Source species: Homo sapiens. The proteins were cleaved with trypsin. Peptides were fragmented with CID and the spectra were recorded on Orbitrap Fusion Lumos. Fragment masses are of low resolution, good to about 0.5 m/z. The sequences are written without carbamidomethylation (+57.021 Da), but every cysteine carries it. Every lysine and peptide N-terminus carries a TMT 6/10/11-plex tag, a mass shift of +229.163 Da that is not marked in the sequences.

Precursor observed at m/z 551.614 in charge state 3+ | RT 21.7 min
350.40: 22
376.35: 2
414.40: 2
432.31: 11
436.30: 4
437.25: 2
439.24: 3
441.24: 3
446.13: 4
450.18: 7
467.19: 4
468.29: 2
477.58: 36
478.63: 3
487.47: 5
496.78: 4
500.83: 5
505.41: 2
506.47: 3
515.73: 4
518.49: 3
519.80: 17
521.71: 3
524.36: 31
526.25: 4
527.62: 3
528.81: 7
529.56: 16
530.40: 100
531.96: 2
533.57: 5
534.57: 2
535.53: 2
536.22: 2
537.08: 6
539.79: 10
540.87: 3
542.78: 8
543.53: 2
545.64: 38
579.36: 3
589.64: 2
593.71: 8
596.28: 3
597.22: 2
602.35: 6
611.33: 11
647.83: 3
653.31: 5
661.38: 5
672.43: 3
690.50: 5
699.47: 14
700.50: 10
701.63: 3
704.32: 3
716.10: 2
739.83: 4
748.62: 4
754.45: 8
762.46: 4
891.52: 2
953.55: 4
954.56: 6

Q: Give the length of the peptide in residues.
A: A total of 12 residues.

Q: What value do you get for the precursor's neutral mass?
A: 1651.820 Da, where the mass equals 3 times (m/z − 1.00728).

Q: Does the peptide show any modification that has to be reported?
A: Yes, this peptide carries oxidation on M8.

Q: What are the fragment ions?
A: {"432.31": "b2", "496.78": "y8(2+)", "500.83": "b7(2+)", "545.64": "precursor-H2O(3+)", "611.33": "y10(2+)", "647.83": "b9(2+)", "653.31": "y5", "661.38": "b4", "754.45": "y6", "762.46": "b5", "891.52": "y7"}

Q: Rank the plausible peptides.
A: SDTQTHTM[+15.9949]FLAR
Posterior probability: 99%

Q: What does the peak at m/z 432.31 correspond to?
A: The ion b2 gives the peak at m/z 432.31; it corresponds to the first 2 residues (SD), charge 1+.

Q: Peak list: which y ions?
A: y5, y6, y7, y8 and y10.

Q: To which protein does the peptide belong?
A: Protein mono-ADP-ribosyltransferase PARP12 (PARP12, Q9H0J9), residues 610 to 621.

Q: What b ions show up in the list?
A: b2, b4, b5, b7 and b9.